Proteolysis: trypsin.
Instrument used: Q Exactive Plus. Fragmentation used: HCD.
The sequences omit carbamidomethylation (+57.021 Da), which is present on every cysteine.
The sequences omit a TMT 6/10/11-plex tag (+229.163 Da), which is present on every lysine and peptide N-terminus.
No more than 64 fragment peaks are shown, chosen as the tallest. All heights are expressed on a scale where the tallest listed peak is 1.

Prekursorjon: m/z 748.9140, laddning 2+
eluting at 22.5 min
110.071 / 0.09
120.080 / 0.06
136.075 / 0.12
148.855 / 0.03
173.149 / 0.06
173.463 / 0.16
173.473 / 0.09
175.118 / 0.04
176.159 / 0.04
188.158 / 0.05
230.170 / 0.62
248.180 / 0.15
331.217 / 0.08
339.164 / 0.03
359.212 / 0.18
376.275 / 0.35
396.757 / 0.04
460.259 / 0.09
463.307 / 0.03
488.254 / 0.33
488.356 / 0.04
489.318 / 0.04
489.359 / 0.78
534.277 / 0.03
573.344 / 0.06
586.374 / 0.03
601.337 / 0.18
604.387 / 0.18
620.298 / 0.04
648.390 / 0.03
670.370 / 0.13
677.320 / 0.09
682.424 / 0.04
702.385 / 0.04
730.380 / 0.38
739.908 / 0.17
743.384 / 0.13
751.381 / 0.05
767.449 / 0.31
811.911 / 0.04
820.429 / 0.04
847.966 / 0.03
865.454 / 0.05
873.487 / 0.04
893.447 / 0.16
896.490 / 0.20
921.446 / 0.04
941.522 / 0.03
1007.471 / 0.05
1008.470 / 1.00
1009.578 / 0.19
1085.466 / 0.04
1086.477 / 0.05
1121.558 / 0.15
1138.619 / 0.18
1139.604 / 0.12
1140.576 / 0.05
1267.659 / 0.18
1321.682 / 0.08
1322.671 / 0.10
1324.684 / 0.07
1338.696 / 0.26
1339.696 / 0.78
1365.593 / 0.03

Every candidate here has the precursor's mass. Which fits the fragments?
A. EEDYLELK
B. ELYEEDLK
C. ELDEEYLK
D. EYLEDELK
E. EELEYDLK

EELEYDLK, option E. How many b and y ions does each candidate match? 8 for A, 8 for B, 6 for C, 6 for D and 14 for E.

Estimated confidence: 99%
Identified fragments: 376.275 y1, 489.359 y2, 604.387 y3, 767.449 y4, 896.490 y5, 1009.578 y6, 1138.619 y7, 359.212 b1, 488.254 b2, 601.337 b3, 730.380 b4, 893.447 b5, 1008.470 b6, 1121.558 b7, 586.374 y3-H2O, 331.217 a1, 460.259 a2, 573.344 a3, 702.385 a4, 865.454 a5, 739.908 precursor-H2O^2, 136.075 imm. Y, 230.170 tag ion